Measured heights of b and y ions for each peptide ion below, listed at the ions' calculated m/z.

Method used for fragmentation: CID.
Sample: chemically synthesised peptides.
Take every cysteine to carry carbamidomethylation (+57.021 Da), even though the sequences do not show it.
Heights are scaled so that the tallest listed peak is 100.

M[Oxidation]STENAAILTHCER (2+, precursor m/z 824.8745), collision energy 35
(235.075,1) [b2]
(304.162,1) [y2]
(336.122,1) [b3]
(464.192,9) [y3]
(465.165,4) [b4]
(500.256,1) [y8²⁺]
(535.774,1) [y9²⁺]
(579.208,3) [b5]
(593.282,5) [b11²⁺]
(601.251,23) [y4]
(650.245,9) [b6]
(657.317,5) [y11²⁺]
(702.299,39) [y5]
(707.841,11) [y12²⁺]
(721.282,5) [b7]
(737.819,6) [b13²⁺]
(751.357,8) [y13²⁺]
(815.383,100) [y6]
(834.366,2) [b8]
(928.467,25) [y7]
(947.450,2) [b9]
(999.504,19) [y8]
(1048.498,3) [b10]
(1070.541,8) [y9]
(1184.584,11) [y10]
(1185.557,8) [b11]
(1313.627,4) [y11]
(1345.588,1) [b12]
(1414.674,2) [y12]
(1474.630,1) [b13]
(1501.706,1) [y13]

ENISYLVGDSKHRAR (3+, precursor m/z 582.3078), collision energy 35
(175.119,3) [y1]
(244.093,5) [b2]
(246.156,1) [y2]
(270.162,3) [y4²⁺]
(334.209,1) [y5²⁺]
(357.177,3) [b3]
(377.725,35) [y6²⁺]
(402.257,1) [y3]
(435.239,9) [y7²⁺]
(444.209,35) [b4]
(463.749,100) [y8²⁺]
(513.284,42) [y9²⁺]
(539.316,3) [y4]
(569.826,43) [y10²⁺]
(607.272,1) [b5]
(651.357,40) [y11²⁺]
(667.411,1) [y5]
(694.873,77) [y12²⁺]
(720.356,1) [b6]
(750.384,1) [b13²⁺]
(751.415,44) [y13²⁺]
(754.443,2) [y6]
(785.902,5) [b14²⁺]
(808.437,4) [y14²⁺]
(819.425,1) [b7]
(869.470,1) [y7]
(876.446,1) [b8]
(926.492,1) [y8]
(991.473,1) [b9]
(1138.644,1) [y10]

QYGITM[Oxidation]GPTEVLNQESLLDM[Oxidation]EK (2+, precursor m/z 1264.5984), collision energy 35
(423.191,15) [y3]
(462.235,2) [b4]
(538.218,29) [y4]
(563.282,3) [b5]
(651.302,33) [y5]
(668.327,2) [y11²⁺]
(710.318,4) [b6]
(717.861,1) [y12²⁺]
(764.386,13) [y6]
(767.339,5) [b7]
(782.382,1) [y13²⁺]
(832.906,1) [y14²⁺]
(851.418,53) [y7]
(864.392,1) [b8]
(881.432,3) [y15²⁺]
(909.943,6) [y16²⁺]
(965.440,3) [b9]
(980.461,37) [y8]
(983.461,20) [y17²⁺]
(1033.985,50) [y18²⁺]
(1090.527,11) [y19²⁺]
(1094.482,10) [b10]
(1108.519,30) [y9]
(1119.037,41) [y20²⁺]
(1193.551,17) [b11]
(1200.569,22) [y21²⁺]
(1222.562,100) [y10]
(1306.635,13) [b12]
(1335.646,100) [y11]
(1420.678,8) [b13]
(1434.714,63) [y12]
(1548.736,6) [b14]
(1563.757,21) [y13]
(1664.805,3) [y14]
(1677.779,8) [b15]
(1761.858,30) [y15]
(1764.811,4) [b16]
(1818.879,78) [y16]
(1877.895,6) [b17]
(1965.914,17) [y17]
(1990.979,9) [b18]

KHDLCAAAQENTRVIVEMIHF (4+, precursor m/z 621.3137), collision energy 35
(191.098,1) [b3²⁺]
(242.451,1) [b6³⁺]
(247.640,1) [b4²⁺]
(266.131,2) [b7³⁺]
(266.161,2) [b2]
(274.138,2) [y4²⁺]
(289.810,1) [b8³⁺]
(303.145,13) [y2]
(327.655,6) [b5²⁺]
(332.496,1) [b9³⁺]
(338.660,1) [y5²⁺]
(375.510,1) [b10³⁺]
(381.188,4) [b3]
(413.524,1) [b11³⁺]
(415.566,1) [y10³⁺]
(416.229,6) [y3]
(447.207,1) [b12³⁺]
(453.580,2) [y11³⁺]
(494.270,6) [y8²⁺]
(494.272,6) [b4]
(496.594,2) [y12³⁺]
(498.240,24) [b9²⁺]
(532.263,26) [b14³⁺]
(547.270,14) [y4]
(562.761,18) [b10²⁺]
(562.959,18) [y14³⁺]
(569.958,6) [b15³⁺]
(572.321,5) [y9²⁺]
(586.638,3) [y15³⁺]
(610.317,3) [y16³⁺]
(622.845,1) [y10²⁺]
(654.303,6) [b5]
(670.307,4) [b12²⁺]
(676.312,21) [y5]
(679.866,45) [y11²⁺]
(725.340,16) [b6]
(727.370,5) [b19³⁺]
(739.698,3) [y19³⁺]
(748.357,16) [b13²⁺]
(775.381,33) [y6]
(796.377,19) [b7]
(797.891,38) [b14²⁺]
(808.417,95) [y13²⁺]
(843.935,100) [y14²⁺]
(854.433,35) [b15²⁺]
(867.414,14) [b8]
(879.454,35) [y15²⁺]
(888.465,7) [y7]
(903.968,9) [b16²⁺]
(914.972,20) [y16²⁺]
(968.489,11) [b17²⁺]
(987.533,2) [y8]
(995.473,4) [b9]
(1034.009,8) [b18²⁺]
(1051.530,1) [y18²⁺]
(1090.551,1) [b19²⁺]
(1124.515,1) [b10]
(1143.634,1) [y9]
(1177.573,1) [y20²⁺]
(1238.558,1) [b11]
(1339.606,1) [b12]
(1358.725,1) [y11]
(1487.767,1) [y12]
(1686.863,1) [y14]